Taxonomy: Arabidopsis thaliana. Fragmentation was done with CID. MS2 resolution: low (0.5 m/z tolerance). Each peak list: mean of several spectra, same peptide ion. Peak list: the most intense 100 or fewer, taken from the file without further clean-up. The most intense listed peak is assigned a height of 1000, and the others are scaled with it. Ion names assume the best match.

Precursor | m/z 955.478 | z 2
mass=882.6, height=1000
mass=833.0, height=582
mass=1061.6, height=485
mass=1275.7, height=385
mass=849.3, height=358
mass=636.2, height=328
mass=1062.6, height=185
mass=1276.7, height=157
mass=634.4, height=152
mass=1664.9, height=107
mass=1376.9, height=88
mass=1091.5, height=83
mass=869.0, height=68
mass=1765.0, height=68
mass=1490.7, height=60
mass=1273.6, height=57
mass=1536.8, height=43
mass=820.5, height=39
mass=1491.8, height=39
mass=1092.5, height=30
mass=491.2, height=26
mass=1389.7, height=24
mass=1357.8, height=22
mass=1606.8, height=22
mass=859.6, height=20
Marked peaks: 636.2 = y5 | 849.3 = y7 +NV | 1091.5 = y9 +EI | 1389.7 = y12 +LGQ | 1490.7 = y13 +T | 634.4 = b3 +[+304.2054]-DTL | 1061.6 = b7 | 1664.9 = b12 | 1357.8 = b10-H2O | 1062.6 = b7 isotope | 1092.5 = y9 isotope | 1491.8 = y13 isotope
Suggested sequence: [+304.2054]-DTLGQEINVTC[+57.0215]EVQ [99%]
Mods: an iTRAQ 8-plex tag on the N-terminus and carbamidomethylation on C11
Formula: C72[13C]7H132N21[15N]O30S
Calculated monoisotopic mass: 1908.9406 Da
Intensity explained: 42%
Source protein: ATP synthase subunit beta, chloroplastic (atpB, P19366)
Position in protein: 53-66
Protein's organism: Arabidopsis thaliana
Order not shown by the fragments: G4-Q5, E6-I7, N8-V9, T10-E12, V13-Q14